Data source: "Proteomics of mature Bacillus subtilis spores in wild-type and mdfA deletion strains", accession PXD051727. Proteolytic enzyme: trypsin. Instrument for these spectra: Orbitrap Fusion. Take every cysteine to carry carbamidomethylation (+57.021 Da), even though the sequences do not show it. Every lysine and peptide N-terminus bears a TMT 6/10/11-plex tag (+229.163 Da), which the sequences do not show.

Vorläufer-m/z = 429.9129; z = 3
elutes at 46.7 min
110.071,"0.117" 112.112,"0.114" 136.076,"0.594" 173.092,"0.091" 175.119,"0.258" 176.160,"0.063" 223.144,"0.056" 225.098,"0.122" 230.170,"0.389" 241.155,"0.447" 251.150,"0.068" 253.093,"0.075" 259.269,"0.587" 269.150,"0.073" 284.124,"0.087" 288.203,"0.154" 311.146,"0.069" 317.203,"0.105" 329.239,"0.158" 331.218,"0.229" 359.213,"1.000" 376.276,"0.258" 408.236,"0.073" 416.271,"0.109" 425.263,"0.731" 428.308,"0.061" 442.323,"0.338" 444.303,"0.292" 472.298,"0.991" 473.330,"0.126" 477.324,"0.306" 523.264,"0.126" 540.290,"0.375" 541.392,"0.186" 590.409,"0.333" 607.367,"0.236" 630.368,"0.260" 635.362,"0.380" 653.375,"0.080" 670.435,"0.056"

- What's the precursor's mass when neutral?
  It comes to 1286.717 Da, via (m/z − 1.00728) × 3.

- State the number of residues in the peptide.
  8 residues long.

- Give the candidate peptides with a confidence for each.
  - ELYIN(+0.98)HLR: 0.99

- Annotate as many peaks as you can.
  110.071,immonium H
136.076,immonium Y
175.119,y1
225.098,int N(+0.98)H-CO
230.170,whole tag
251.150,int HL
253.093,int N(+0.98)H
288.203,y2
331.218,a1
359.213,b1
408.236,y3-NH3
425.263,y3
444.303,a2
472.298,b2
523.264,y4-NH3
540.290,y4
607.367,a3
635.362,b3
653.375,y5

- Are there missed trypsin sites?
  Count: 0.

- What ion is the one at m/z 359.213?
  m/z 359.213 = b1; the first residue (E), charge 1+.

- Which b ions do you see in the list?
  b1, b2 and b3.

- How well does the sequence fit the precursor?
  By calculation the m/z is 429.9135, which means an error of -1.3 ppm.